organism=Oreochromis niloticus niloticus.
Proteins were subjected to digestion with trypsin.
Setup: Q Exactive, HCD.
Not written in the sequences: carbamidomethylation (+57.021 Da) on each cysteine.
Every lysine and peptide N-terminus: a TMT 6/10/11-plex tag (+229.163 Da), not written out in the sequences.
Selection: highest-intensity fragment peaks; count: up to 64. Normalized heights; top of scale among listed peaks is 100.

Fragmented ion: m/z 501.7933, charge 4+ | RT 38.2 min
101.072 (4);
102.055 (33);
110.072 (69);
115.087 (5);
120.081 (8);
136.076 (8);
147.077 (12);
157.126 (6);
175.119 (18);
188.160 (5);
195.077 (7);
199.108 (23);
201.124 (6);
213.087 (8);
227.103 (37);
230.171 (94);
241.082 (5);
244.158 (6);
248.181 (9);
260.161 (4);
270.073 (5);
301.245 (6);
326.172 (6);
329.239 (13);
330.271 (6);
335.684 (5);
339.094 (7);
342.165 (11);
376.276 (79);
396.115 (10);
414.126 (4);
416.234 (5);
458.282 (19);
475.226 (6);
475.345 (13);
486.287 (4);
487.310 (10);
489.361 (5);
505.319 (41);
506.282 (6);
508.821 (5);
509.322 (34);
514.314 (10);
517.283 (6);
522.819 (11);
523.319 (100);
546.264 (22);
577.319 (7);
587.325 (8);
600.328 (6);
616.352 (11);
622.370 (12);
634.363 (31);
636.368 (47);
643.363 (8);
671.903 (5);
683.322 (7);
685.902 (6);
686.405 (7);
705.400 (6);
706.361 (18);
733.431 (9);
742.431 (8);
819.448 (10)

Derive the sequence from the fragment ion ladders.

The uncharged mass of the precursor at m/z 501.7933 (4+) is 2003.144 Da.

From a start of water plus a proton (19.018), the y ions read from the C-terminal end:
y1 376.276: +357.258 = K(+229.16)
y2 505.319: +129.043 = E
y3 634.363: +129.044 = E
y4 733.431: +99.068 = V
MH+ exceeds the last y ion by 1270.72, corresponding to unidentified residues

b series, N-terminal end first, starting from the mass of a proton (1.007):
b1 329.239: +328.232 = V with the terminal +229.16
b2 458.282: +129.043 = E
b3 587.325: +129.043 = E

The complement of y 733.431 lies 684.40 from b 587.325: unidentified residues

Partial sequence: VEE[gap 684.40]VEEK.

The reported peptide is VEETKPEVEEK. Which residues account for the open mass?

684.40 = TK[+229.1629]PE (calculated 684.401)
The whole peptide comes to 2003.140 Da, against 2003.144 measured.

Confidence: secure
What each peak is:
mz,ion
102.055,E immonium
230.171,tag ion
244.158,y2-H2O++
301.245,a1
326.172,int. PEV
329.239,b1
376.276,y1
458.282,b2
487.310,y2-H2O
505.319,y2
514.314,b5-H2O++
523.319,b5++
587.325,b3
616.352,y3-H2O
634.363,y3
636.368,b7++
685.902,b8++
686.405,b8++ M+1
733.431,y4